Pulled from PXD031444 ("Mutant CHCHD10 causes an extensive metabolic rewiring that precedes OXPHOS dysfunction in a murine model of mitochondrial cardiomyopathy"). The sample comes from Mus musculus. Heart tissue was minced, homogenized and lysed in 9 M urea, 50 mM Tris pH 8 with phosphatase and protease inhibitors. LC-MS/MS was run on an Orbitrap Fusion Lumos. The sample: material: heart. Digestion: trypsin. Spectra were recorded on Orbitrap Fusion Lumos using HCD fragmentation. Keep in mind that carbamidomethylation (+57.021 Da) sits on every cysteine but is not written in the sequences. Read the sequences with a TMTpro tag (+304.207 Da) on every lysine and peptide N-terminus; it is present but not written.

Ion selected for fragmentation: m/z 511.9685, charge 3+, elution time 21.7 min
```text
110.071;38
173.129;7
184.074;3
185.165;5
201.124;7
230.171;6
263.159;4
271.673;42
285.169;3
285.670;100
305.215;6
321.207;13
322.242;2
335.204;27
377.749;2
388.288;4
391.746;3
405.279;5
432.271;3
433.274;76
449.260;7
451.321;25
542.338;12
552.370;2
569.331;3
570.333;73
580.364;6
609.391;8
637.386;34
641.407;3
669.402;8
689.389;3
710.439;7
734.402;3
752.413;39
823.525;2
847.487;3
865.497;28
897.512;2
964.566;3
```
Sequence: QHVIDGEK
Reliability: 99%
PTMs: only the fixed ones | Formula: C55[13C]14H114N14[15N]4O20 | Monoisotopic mass: 1532.8808 Da | Share of listed intensity explained: 80% | Protein: Proliferation-associated protein 2G4 (Pa2g4, P50580) | Location: 192-199 | Precursor neutral mass: 1532.884 Da | Residues the ladder does not order: none
Matched peaks: y1 at 451.321 | y2 at 580.364 | y3 at 637.386 | y4 at 752.413 | y5 at 865.497 | y6 at 964.566 | b1 at 433.274 | b2 at 570.333 | b2++ at 285.670 | b3 at 669.402 | b3++ at 335.204 | b4++ at 391.746 | b5 at 897.512 | b5++ at 449.260 | y4-H2O at 734.402 | y5-H2O at 847.487 | a1 at 405.279 | a2 at 542.338 | a3 at 641.407 | imm. H at 110.071 | intact tag at 305.215